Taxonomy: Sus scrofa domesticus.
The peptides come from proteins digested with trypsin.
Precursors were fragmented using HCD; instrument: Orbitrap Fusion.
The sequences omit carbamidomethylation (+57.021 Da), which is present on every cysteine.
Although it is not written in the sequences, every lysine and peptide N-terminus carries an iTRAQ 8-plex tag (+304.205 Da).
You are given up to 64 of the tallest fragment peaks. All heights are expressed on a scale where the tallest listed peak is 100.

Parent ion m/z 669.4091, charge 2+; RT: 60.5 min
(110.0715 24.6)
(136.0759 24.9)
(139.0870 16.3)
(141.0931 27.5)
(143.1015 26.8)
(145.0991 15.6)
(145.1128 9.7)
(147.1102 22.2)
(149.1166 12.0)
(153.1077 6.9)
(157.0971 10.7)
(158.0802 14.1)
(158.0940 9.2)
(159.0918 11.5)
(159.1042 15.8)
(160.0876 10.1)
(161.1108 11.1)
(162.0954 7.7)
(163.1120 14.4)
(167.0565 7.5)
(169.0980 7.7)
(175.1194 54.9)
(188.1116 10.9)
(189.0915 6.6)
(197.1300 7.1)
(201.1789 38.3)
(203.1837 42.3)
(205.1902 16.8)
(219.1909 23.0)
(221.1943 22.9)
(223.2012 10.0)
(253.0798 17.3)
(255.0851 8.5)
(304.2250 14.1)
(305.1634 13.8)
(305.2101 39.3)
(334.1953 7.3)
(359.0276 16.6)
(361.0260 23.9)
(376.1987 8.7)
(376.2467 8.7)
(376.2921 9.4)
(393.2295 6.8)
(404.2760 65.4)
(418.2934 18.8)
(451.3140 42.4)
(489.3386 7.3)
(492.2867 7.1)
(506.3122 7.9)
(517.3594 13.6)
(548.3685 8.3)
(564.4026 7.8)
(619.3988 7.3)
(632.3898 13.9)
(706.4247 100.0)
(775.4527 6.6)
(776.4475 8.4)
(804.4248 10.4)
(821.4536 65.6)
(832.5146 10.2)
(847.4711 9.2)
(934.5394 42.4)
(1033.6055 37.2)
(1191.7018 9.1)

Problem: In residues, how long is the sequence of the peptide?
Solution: 9 residues long.

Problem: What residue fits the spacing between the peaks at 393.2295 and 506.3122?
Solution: It works out to 113.0827, which fits leucine or isoleucine (L/I) (residue mass 113.0841).

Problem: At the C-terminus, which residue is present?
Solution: Arginine, written R.

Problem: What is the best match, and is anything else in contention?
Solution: VIN(deam)SILAFR
ID confidence: confident, 99%

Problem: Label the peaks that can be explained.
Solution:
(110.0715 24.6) [none]
(136.0759 24.9) [none]
(139.0870 16.3) [none]
(141.0931 27.5) [none]
(143.1015 26.8) [none]
(145.0991 15.6) [none]
(145.1128 9.7) [none]
(147.1102 22.2) [none]
(149.1166 12.0) [none]
(153.1077 6.9) [none]
(157.0971 10.7) [none]
(158.0802 14.1) [none]
(158.0940 9.2) [y1-NH3]
(159.0918 11.5) [none]
(159.1042 15.8) [none]
(160.0876 10.1) [none]
(161.1108 11.1) [none]
(162.0954 7.7) [none]
(163.1120 14.4) [none]
(167.0565 7.5) [none]
(169.0980 7.7) [none]
(175.1194 54.9) [y1]
(188.1116 10.9) [none]
(189.0915 6.6) [none]
(197.1300 7.1) [none]
(201.1789 38.3) [none]
(203.1837 42.3) [none]
(205.1902 16.8) [none]
(219.1909 23.0) [none]
(221.1943 22.9) [none]
(223.2012 10.0) [none]
(253.0798 17.3) [none]
(255.0851 8.5) [none]
(304.2250 14.1) [none]
(305.1634 13.8) [y2-NH3]
(305.2101 39.3) [none]
(334.1953 7.3) [none]
(359.0276 16.6) [none]
(361.0260 23.9) [none]
(376.1987 8.7) [y3-NH3]
(376.2467 8.7) [none]
(376.2921 9.4) [a1]
(393.2295 6.8) [y3]
(404.2760 65.4) [b1]
(418.2934 18.8) [none]
(451.3140 42.4) [none]
(489.3386 7.3) [none]
(492.2867 7.1) [none]
(506.3122 7.9) [y4]
(517.3594 13.6) [b2]
(548.3685 8.3) [none]
(564.4026 7.8) [none]
(619.3988 7.3) [y5]
(632.3898 13.9) [b3]
(706.4247 100.0) [y6]
(775.4527 6.6) [none]
(776.4475 8.4) [none]
(804.4248 10.4) [y7-NH3]
(821.4536 65.6) [y7]
(832.5146 10.2) [b5]
(847.4711 9.2) [none]
(934.5394 42.4) [y8]
(1033.6055 37.2) [none]
(1191.7018 9.1) [none]

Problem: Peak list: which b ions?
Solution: b1, b2, b3 and b5.

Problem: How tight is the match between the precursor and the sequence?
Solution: Referenced to the computed m/z of 669.4083, the error is +1.1 ppm.

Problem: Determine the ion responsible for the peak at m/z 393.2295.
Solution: m/z 393.2295 is assigned as y3, that is, the last 3 residues (AFR), charge 1+.